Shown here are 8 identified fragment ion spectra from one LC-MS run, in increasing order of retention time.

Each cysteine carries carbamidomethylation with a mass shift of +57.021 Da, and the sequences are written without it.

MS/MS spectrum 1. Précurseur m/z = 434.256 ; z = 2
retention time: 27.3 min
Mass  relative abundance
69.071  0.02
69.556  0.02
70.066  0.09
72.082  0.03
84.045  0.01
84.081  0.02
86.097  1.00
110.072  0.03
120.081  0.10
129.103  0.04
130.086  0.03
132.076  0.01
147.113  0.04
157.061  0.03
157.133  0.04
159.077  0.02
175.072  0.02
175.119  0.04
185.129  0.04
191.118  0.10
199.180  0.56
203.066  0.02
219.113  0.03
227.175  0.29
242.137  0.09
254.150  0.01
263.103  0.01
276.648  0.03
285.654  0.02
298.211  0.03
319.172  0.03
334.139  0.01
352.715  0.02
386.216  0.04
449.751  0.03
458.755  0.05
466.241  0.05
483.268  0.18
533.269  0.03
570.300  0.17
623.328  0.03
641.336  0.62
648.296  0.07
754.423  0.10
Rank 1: ILASPPNR, probability 0.99
PTMs: none
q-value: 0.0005
Precursor neutral mass: 866.497 Da
Labelled peaks:
- 175.12: y1
- 386.22: y3
- 483.27: y4
- 242.14: y4++
- 570.30: y5
- 285.65: y5++
- 641.34: y6
- 754.42: y7
- 227.18: b2
- 298.21: b3
- 466.24: y4-NH3
- 276.65: y5-H2O++
- 623.33: y6-H2O
- 199.18: a2
- 157.13: internal LA-CO
- 159.08: internal AS
- 185.13: internal LA
- 70.07: immonium P
- 86.10: immonium L/I

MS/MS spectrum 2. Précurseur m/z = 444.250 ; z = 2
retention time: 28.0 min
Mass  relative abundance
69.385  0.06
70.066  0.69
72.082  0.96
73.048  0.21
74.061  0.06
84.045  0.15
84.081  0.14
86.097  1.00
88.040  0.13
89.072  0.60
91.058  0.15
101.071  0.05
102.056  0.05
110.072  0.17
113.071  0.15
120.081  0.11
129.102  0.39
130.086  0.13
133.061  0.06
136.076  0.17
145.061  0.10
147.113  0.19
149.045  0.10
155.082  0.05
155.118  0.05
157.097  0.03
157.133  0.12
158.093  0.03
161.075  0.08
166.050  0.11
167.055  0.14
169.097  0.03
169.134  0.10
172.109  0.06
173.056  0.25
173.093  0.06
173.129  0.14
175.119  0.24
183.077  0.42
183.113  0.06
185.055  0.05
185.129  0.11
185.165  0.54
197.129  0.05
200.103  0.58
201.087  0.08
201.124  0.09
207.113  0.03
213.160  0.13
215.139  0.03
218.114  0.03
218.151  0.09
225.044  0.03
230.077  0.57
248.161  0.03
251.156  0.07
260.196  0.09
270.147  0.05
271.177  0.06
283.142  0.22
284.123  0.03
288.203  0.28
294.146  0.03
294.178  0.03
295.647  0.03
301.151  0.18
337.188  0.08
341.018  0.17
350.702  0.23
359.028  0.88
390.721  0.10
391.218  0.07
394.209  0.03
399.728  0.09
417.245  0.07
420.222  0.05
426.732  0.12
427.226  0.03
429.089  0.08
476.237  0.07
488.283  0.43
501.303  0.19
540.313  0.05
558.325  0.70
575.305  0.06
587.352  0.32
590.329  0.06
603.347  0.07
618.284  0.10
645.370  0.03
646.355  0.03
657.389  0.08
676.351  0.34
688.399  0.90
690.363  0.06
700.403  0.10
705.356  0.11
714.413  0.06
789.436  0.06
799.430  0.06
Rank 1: AQTVAELR, probability 0.99
PTMs: none
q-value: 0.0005
Precursor neutral mass: 886.485 Da
Labelled peaks:
- 175.12: y1
- 288.20: y2
- 417.25: y3
- 488.28: y4
- 587.35: y5
- 294.18: y5++
- 688.40: y6
- 200.10: b2
- 301.15: b3
- 158.09: y1-NH3
- 271.18: y2-NH3
- 799.43: y7-NH3
- 399.73: y7-H2O++
- 183.08: b2-NH3
- 283.14: b3-H2O
- 284.12: b3-NH3
- 172.11: a2
- 72.08: immonium V
- 74.06: immonium T
- 84.05: immonium E-H2O
- 86.10: immonium L/I
- 101.07: immonium Q
- 102.06: immonium E
Further peaks fit a co-eluting peptide: DGGVGPGSIK, charge 2, m/z 443.73; its peaks: y1 147.11, b2 173.06, b3 230.08, y2 260.20, y5 501.30, y6 558.33, y7 657.39, y8 714.41

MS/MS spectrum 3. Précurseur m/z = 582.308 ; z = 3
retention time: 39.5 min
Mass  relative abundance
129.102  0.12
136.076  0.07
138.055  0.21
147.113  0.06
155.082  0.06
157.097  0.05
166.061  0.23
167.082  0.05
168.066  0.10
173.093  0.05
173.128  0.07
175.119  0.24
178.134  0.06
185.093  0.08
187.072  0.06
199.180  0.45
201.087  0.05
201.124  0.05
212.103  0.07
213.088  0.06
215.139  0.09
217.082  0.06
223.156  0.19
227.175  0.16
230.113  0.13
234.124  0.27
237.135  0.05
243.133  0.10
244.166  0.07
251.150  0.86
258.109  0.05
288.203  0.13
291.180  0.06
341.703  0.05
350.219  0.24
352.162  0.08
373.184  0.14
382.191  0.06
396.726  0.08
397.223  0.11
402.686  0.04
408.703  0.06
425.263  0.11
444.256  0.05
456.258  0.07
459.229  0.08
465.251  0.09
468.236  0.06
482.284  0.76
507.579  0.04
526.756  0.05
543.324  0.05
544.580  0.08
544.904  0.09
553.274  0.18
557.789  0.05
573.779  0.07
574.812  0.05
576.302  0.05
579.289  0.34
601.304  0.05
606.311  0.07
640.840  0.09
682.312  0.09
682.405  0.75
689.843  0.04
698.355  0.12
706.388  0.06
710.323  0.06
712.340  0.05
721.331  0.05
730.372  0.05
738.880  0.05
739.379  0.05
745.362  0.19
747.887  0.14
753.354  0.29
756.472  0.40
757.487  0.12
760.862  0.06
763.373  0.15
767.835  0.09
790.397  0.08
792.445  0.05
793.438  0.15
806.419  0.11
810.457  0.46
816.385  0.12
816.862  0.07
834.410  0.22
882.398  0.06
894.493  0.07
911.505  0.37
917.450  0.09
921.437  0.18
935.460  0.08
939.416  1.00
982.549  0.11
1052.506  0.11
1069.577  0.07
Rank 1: LHVDGGPSATQTVGHLR, probability 0.99
PTMs: none
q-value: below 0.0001
Precursor neutral mass: 1743.902 Da
Labelled peaks:
- 175.12: y1
- 288.20: y2
- 425.26: y3
- 482.28: y4
- 291.18: y5++
- 682.41: y6
- 341.70: y6++
- 810.46: y7
- 911.51: y8
- 456.26: y8++
- 982.55: y9
- 1069.58: y10
- 640.84: y13++
- 698.36: y14++
- 747.89: y15++
- 251.15: b2
- 350.22: b3
- 579.29: b6
- 763.37: b8
- 382.19: b8++
- 834.41: b9
- 935.46: b10
- 468.24: b10++
- 792.45: y7-H2O
- 793.44: y7-NH3
- 396.73: y7-H2O++
- 397.22: y7-NH3++
- 574.81: y11-H2O++
- 689.84: y14-NH3++
- 738.88: y15-H2O++
- 739.38: y15-NH3++
- 745.36: b8-H2O
- 373.18: b8-H2O++
- 408.70: b9-H2O++
- 917.45: b10-H2O
- 459.23: b10-H2O++
- 573.78: b12-H2O++
- 223.16: a2
- 806.42: a9
- 576.30: p-H2O+++
- 129.10: internal VG-CO
- 155.08: internal GP
- 157.10: internal VG
- 167.08: internal PS-H2O
- 173.09: internal AT
- 173.13: internal TV-CO
- 185.09: internal PS
- 201.12: internal TV
- 212.10: internal GGP
- 230.11: internal TQ
- 237.14: internal HV
- 352.16: internal HVD

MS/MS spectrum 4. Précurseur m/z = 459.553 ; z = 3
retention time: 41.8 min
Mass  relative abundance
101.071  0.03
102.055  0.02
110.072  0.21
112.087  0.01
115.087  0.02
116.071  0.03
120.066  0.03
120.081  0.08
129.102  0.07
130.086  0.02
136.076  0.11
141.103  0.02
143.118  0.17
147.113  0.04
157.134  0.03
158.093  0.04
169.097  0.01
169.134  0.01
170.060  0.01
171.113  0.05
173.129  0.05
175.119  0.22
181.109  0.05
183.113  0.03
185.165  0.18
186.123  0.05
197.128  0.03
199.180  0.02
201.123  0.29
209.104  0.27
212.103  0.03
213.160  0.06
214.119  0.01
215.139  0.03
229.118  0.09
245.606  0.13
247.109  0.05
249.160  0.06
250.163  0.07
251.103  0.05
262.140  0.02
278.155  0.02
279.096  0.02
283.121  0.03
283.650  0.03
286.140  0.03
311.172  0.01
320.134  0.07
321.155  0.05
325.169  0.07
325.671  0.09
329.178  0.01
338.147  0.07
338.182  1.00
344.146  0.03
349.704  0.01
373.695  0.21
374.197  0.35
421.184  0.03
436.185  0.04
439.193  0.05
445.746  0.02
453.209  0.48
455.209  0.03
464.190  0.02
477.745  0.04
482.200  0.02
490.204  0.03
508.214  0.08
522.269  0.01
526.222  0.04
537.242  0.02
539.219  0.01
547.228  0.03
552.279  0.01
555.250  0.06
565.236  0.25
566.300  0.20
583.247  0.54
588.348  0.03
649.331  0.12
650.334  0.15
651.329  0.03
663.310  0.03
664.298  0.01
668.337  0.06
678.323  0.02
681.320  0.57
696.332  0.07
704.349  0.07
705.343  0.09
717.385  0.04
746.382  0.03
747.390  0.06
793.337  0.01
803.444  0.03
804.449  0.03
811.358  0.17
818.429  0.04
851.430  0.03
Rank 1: HAETSGLDIDYR, probability 0.99
PTMs: none
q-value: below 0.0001
Precursor neutral mass: 1375.637 Da
Labelled peaks:
- 175.12: y1
- 338.18: y2
- 453.21: y3
- 283.65: y4++
- 681.32: y5
- 851.43: y7
- 209.10: b2
- 338.15: b3
- 439.19: b4
- 526.22: b5
- 583.25: b6
- 696.33: b7
- 811.36: b8
- 158.09: y1-NH3
- 321.16: y2-NH3
- 436.19: y3-NH3
- 663.31: y5-H2O
- 664.30: y5-NH3
- 320.13: b3-H2O
- 421.18: b4-H2O
- 508.21: b5-H2O
- 565.24: b6-H2O
- 283.12: b6-H2O++
- 678.32: b7-H2O
- 181.11: a2
- 555.25: a6
- 668.34: a7
- 143.12: internal GL-CO
- 171.11: internal GL
- 201.12: internal LD-CO
- 229.12: internal LD
- 251.10: internal DY-CO
- 279.10: internal DY
- 286.14: internal GLD
- 344.15: internal DID
- 102.06: immonium E
- 110.07: immonium H
- 112.09: immonium R-NH3
- 136.08: immonium Y

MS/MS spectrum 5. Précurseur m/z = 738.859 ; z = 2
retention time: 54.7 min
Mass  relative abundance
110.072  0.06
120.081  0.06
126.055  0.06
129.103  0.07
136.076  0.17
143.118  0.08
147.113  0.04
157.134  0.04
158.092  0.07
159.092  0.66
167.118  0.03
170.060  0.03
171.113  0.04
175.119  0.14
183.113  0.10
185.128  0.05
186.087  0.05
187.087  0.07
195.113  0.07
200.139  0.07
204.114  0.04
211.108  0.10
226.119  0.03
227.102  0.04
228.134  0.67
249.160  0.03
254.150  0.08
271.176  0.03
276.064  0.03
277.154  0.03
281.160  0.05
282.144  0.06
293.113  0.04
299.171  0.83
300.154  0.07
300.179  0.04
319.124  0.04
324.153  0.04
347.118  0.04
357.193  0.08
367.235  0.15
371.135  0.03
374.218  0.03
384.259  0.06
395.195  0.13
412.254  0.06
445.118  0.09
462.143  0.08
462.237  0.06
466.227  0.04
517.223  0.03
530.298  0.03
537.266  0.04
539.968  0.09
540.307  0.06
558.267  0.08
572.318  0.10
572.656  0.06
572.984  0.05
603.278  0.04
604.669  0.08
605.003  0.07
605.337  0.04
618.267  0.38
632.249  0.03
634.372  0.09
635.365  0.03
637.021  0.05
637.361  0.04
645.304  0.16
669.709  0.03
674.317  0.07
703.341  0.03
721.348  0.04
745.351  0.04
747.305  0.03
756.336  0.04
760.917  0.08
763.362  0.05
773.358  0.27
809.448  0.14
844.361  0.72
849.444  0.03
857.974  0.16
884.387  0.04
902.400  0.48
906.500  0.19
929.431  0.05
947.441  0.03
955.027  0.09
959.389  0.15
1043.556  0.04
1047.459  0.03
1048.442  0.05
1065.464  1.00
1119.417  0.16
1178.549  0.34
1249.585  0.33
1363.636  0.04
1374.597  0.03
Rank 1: LNALYEQSYGYR, probability 0.99
PTMs: none
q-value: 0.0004
Precursor neutral mass: 1475.703 Da
Labelled peaks:
- 175.12: y1
- 558.27: y4
- 645.30: y5
- 773.36: y6
- 902.40: y7
- 1065.46: y8
- 1178.55: y9
- 1249.59: y10
- 1363.64: y11
- 228.13: b2
- 299.17: b3
- 412.25: b4
- 158.09: y1-NH3
- 756.34: y6-NH3
- 884.39: y7-H2O
- 1047.46: y8-H2O
- 1048.44: y8-NH3
- 211.11: b2-NH3
- 281.16: b3-H2O
- 282.14: b3-NH3
- 200.14: a2
- 271.18: a3
- 384.26: a4
- 157.13: internal AL-CO
- 185.13: internal AL
- 186.09: internal NA
- 249.16: internal LY-CO
- 277.15: internal LY
- 293.11: internal YE
- 462.24: internal NALY
- 136.08: immonium Y

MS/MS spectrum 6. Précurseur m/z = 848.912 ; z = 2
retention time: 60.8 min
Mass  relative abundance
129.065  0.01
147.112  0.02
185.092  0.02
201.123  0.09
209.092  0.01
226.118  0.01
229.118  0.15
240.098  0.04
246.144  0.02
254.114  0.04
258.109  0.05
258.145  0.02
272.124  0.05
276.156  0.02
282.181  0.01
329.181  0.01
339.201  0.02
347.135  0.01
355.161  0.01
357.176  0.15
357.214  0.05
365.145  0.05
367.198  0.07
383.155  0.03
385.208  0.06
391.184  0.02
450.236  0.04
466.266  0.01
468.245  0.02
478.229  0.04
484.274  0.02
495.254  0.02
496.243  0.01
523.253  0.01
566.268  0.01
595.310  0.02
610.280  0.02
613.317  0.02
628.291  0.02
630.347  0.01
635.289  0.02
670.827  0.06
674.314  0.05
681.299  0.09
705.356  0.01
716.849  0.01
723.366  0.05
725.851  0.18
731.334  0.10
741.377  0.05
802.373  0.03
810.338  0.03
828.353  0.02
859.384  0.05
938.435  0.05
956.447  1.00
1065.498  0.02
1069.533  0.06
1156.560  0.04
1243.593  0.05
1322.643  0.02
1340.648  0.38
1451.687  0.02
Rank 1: VEQPSSIPGAGPWDEK, probability 0.99
PTMs: none
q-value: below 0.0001
Precursor neutral mass: 1695.809 Da
Labelled peaks:
- 147.11: y1
- 276.16: y2
- 391.18: y3
- 674.31: y5
- 731.33: y6
- 802.37: y7
- 956.45: y9
- 1069.53: y10
- 1156.56: y11
- 1243.59: y12
- 1340.65: y13
- 670.83: y13++
- 229.12: b2
- 357.18: b3
- 628.29: b6
- 741.38: b7
- 258.15: y2-H2O
- 938.44: y9-H2O
- 1322.64: y13-H2O
- 1451.69: y14-NH3
- 725.85: y14-H2O++
- 523.25: b5-H2O
- 610.28: b6-H2O
- 723.37: b7-H2O
- 201.12: a2
- 329.18: a3
- 129.07: internal GA
- 185.09: internal PS
- 226.12: internal QP
- 240.10: internal EQ-H2O
- 254.11: internal PSS-H2O
- 258.11: internal EQ
- 272.12: internal PSS
- 339.20: internal IPGA
- 355.16: internal EQP
- 385.21: internal PSSI
- 566.27: internal PGAGPW

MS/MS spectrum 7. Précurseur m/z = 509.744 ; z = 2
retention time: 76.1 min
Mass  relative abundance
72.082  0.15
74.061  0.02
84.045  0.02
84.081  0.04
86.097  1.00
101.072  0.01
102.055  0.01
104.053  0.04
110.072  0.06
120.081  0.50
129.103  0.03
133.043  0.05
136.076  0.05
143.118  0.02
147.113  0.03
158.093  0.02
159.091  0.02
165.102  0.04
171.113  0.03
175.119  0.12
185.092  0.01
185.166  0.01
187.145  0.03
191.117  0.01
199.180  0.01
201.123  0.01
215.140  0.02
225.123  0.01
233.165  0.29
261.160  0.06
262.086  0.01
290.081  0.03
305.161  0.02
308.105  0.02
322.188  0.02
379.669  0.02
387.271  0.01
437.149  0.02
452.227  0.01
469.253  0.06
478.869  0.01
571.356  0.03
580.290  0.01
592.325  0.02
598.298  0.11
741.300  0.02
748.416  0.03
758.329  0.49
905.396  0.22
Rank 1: IFCEFFR, probability 0.99
PTMs: only the fixed ones
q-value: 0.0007
Precursor neutral mass: 1017.473 Da
Labelled peaks:
- 175.12: y1
- 322.19: y2
- 469.25: y3
- 598.30: y4
- 758.33: y5
- 379.67: y5++
- 905.40: y6
- 261.16: b2
- 158.09: y1-NH3
- 305.16: y2-NH3
- 452.23: y3-NH3
- 580.29: y4-H2O
- 741.30: y5-NH3
- 233.17: a2
- 262.09: internal CE-CO
- 290.08: internal CE
- 308.11: internal FC
- 437.15: internal FCE
- 84.05: immonium E-H2O
- 86.10: immonium L/I
- 102.06: immonium E
- 120.08: immonium F
- 133.04: immonium C(cam)

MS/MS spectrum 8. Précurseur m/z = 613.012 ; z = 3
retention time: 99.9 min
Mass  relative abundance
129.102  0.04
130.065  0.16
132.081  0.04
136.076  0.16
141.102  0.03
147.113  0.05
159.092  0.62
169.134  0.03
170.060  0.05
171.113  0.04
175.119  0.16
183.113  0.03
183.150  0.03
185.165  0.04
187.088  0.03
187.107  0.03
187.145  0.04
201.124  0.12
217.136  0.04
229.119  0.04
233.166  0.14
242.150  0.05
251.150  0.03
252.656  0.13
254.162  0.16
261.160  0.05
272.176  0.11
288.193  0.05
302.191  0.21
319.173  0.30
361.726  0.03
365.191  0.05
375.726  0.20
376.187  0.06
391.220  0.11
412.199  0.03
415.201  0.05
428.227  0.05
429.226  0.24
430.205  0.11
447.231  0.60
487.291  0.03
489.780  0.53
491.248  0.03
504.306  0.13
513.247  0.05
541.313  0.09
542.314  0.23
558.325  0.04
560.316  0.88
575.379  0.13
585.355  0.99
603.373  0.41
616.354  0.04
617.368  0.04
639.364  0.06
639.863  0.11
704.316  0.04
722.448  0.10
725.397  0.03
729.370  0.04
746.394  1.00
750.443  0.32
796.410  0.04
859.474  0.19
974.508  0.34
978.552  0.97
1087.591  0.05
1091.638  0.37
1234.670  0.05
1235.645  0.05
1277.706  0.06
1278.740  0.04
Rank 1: RPHLVFLDIWLQGSR, probability 0.99
PTMs: none
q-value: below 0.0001
Precursor neutral mass: 1836.014 Da
Labelled peaks:
- 175.12: y1
- 319.17: y3
- 447.23: y4
- 560.32: y5
- 746.39: y6
- 859.47: y7
- 974.51: y8
- 1087.59: y9
- 1234.67: y10
- 254.16: b2
- 391.22: b3
- 504.31: b4
- 252.66: b4++
- 603.37: b5
- 302.19: b5++
- 750.44: b6
- 375.73: b6++
- 978.55: b8
- 489.78: b8++
- 1091.64: b9
- 1277.71: b10
- 639.36: b10++
- 430.21: y4-NH3
- 729.37: y6-NH3
- 365.19: y6-NH3++
- 187.11: b3-H2O++
- 575.38: a5
- 722.45: a6
- 201.12: internal LD-CO
- 229.12: internal LD
- 233.17: internal FL-CO
- 242.15: internal LQ
- 251.15: internal HL
- 261.16: internal FL
- 376.19: internal FLD
- 415.20: internal DIW
- 428.23: internal WLQ
- 541.31: internal IWLQ
- 159.09: immonium W

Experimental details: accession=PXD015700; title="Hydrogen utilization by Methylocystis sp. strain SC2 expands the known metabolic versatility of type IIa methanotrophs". Derived from Methylocystis hydrogenophila. Sample conditions: strain: SC2; material: cells. The sample was digested using trypsin. The instrument used was Q Exactive.